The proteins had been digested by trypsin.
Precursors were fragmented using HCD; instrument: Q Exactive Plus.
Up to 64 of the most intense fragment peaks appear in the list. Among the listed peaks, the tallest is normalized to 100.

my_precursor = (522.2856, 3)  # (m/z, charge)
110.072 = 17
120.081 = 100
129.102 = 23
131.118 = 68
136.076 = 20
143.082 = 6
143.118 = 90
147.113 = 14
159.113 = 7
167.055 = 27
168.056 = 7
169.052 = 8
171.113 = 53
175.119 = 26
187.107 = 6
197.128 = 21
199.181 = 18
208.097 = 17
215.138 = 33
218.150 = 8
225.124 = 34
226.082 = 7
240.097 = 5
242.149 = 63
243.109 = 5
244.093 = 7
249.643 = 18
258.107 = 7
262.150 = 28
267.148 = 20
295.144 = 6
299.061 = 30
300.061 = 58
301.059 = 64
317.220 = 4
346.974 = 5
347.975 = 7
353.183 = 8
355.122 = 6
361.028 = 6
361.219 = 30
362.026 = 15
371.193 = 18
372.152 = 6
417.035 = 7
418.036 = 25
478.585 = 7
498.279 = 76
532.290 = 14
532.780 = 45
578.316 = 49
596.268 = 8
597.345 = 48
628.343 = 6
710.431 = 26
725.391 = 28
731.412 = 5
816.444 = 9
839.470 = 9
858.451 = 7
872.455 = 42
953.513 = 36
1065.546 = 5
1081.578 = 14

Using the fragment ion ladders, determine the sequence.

The precursor, m/z 522.2856 with charge state 3+, has neutral mass 1563.835 Da.

The y-ion series, read from the C-terminus, with a start of 19.018 (water plus a proton):
y1 175.119: +156.101 = R
y2 262.150: +87.031 = S
y3 361.219: +99.069 = V
y4 498.279: +137.060 = H
y5 597.345: +99.066 = V
y6 710.431: +113.086 = L/I
y7 839.470: +129.039 = E
y8 953.513: +114.043 = N
y9 1081.578: +128.065 = Q
Taking the last y ion from MH+ leaves 483.26 = an open gap

b series, read from the N-terminus, beginning at a proton (1.007):
b2 242.149: +241.142 = maybe L/I + Q; order not shown
b3 371.193: +129.044 = E

The complement of y 1081.578 lies 113.08 from b 371.193: L/I

From these steps alone: [241.142]ELQNELVHVSR. Leu and Ile weigh the same, so both are written L.

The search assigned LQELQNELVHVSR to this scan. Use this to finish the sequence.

241.142 = LQ (calculated 241.143)
Total: 1563.837 Da calculated, 1563.835 Da from the precursor.

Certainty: secure, 99%
Ions assigned:
498.279  y4
242.149  b2
597.345  y5
532.780  y9-NH3 2+
953.513  y8
225.124  b2-NH3
361.219  y3
262.150  y2
175.119  y1
710.431  y6
371.193  b3
249.643  y4 2+
110.072  Imm-H
1081.578  y9
532.290  y9-H2O 2+
839.470  y7
353.183  b3-H2O
372.152  internal QNE